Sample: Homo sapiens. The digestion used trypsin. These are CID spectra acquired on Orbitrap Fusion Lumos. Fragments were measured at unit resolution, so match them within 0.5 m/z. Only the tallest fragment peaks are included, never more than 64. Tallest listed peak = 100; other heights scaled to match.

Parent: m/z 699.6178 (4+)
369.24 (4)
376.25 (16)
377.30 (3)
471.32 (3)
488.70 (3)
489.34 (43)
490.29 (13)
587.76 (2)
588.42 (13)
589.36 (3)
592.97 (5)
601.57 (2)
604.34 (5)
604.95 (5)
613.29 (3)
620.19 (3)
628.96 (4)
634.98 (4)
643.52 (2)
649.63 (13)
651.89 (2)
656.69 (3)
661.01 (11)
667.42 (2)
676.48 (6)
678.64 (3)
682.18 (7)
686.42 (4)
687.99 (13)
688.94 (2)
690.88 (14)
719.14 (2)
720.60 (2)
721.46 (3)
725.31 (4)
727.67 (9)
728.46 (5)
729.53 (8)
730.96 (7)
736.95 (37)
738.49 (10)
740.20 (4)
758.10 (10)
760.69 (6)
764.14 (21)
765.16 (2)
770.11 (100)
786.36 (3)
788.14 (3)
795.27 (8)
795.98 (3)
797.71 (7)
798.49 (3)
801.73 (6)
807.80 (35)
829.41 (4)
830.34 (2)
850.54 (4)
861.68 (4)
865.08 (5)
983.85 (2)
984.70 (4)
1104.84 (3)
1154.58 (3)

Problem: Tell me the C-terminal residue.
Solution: K = lysine.

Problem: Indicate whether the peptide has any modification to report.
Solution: Yes. Modification entry: a TMT 6/10/11-plex tag on K16 and a TMT 6/10/11-plex tag on K21.

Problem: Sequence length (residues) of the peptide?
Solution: Residues: 21.

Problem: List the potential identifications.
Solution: SHMMDVQGSTQDSAIK(tmt)DFVLK(tmt)
ID confidence: 99%

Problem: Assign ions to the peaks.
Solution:
y1 376.25
y1 isotope 377.30
y2 489.34
y2 isotope 490.29
y3 588.42
y3 isotope 589.36
b16+++ 649.63
y7++ 661.01
b17+++ 687.99
b14-H2O++ 729.53
b18+++ 736.95
b14++ 738.49
b19+++ 770.11
y10++ 797.71
b20+++ 807.80
b7 829.41
b7 isotope 830.34
y5 850.54
y11++ 861.68

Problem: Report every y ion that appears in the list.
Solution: y1, y2, y3, y5, y7, y10 and y11.

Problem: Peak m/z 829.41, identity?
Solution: Identity of m/z 829.41: b7 - the first 7 residues (SHMMDVQ), charge 1+.

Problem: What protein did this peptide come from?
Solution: Protein disulfide-isomerase A4 (PDIA4, P13667), residues 371 to 391.